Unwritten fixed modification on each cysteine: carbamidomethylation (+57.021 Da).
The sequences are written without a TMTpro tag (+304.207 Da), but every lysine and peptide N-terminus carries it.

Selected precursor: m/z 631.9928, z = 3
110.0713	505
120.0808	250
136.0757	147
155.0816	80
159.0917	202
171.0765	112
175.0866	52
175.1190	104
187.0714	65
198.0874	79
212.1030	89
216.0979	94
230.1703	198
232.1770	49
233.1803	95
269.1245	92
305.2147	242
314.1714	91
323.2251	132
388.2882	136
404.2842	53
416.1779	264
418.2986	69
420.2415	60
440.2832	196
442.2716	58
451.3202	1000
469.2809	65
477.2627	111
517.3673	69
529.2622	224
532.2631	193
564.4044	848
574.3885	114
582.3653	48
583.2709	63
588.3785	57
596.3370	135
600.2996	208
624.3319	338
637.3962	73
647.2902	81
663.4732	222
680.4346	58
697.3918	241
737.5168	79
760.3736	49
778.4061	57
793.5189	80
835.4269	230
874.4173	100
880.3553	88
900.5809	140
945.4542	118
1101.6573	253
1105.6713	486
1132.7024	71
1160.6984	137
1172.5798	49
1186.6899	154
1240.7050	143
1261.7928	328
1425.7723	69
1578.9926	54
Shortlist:
1. DGFPGGLANLDHYGR at M+1 [fairly confident]
Mods: only the fixed ones
Monoisotopic mass: 1891.9501 Da
Share of listed intensity explained: 28%
Backbone bonds with an ion: 12 of 14
Ion assignments: 110.07 H immonium | 120.08 F immonium | 136.08 Y immonium | 175.12 y1 | 212.10 int PGG | 305.21 whole tag | 420.24 b1 | 477.26 b2 | 532.26 y4 | 596.34 a3 | 624.33 b3 | 647.29 y5 | 760.37 y6 | 778.41 b5 | 835.43 b6 | 874.42 y7 | 945.45 y8 | 1172.58 y11

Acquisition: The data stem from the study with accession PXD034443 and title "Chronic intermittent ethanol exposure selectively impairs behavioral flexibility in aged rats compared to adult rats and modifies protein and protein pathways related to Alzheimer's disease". Sample organism: Rattus norvegicus. Conditions of this sample: material: hippocampus; time: young adult (8 weeks old at start); tmt mix: ethanol gavage and water gavage rats; fraction: 10. Digestion of the proteins employed trypsin. Note that the instrument was Q Exactive HF.